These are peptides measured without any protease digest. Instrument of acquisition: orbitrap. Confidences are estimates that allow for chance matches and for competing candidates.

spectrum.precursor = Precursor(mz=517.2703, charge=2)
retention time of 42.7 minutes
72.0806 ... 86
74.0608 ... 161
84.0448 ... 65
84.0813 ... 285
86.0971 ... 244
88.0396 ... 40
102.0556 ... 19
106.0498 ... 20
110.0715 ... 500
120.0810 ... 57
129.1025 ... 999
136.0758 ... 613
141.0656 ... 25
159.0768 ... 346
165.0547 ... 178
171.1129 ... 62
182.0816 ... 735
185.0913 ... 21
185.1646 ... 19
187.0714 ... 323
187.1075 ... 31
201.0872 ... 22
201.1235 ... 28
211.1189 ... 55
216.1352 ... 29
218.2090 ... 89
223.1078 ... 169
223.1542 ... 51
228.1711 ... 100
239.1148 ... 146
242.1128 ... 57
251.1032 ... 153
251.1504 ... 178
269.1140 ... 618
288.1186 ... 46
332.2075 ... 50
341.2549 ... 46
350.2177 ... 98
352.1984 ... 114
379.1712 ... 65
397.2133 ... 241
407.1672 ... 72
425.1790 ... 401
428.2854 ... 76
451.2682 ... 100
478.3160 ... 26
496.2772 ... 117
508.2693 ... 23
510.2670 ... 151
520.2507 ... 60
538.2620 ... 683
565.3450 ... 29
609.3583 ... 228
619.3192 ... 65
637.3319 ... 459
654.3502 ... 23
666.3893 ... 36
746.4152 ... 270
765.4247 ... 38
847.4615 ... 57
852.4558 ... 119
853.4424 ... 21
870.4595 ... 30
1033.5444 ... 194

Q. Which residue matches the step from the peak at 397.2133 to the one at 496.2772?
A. The two peaks differ by 99.0639; this matches valine (V), residue mass 99.0684.

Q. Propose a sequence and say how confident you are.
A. DATHLVKSY
Estimated confidence: 0.99

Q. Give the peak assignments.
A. imm(V) (72.0806), imm(T) (74.0608), imm(K-NH3) (84.0813), imm(L/I) (86.0971), a1 (88.0396), imm(H) (110.0715), imm(Y) (136.0758), a2 (159.0768), y1 (182.0816), b2 (187.0714), int TH-CO (211.1189), int KS (216.1352), int HL-CO (223.1542), int VK (228.1711), int TH (239.1148), y2-H2O (251.1032), int HL (251.1504), y2 (269.1140), b3 (288.1186), int LVK (341.2549), int HLV (350.2177), int THL (352.1984), y3 (397.2133), b4-H2O (407.1672), b4 (425.1790), int LVKS (428.2854), int THLV (451.2682), int HLVK (478.3160), y4 (496.2772), p-H2O++ (508.2693), a5 (510.2670), b5-H2O (520.2507), b5 (538.2620), y5 (609.3583), b6-H2O (619.3192), b6 (637.3319), y6 (746.4152), b7 (765.4247), y7 (847.4615), b8 (852.4558)

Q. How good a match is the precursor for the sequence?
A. theoretical_mz=517.2693; error=+2.0 ppm.

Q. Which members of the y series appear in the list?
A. y1, y2, y3, y4, y5, y6 and y7.

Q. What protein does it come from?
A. S-formylglutathione hydrolase (ESD, P10768), residues 203 to 211.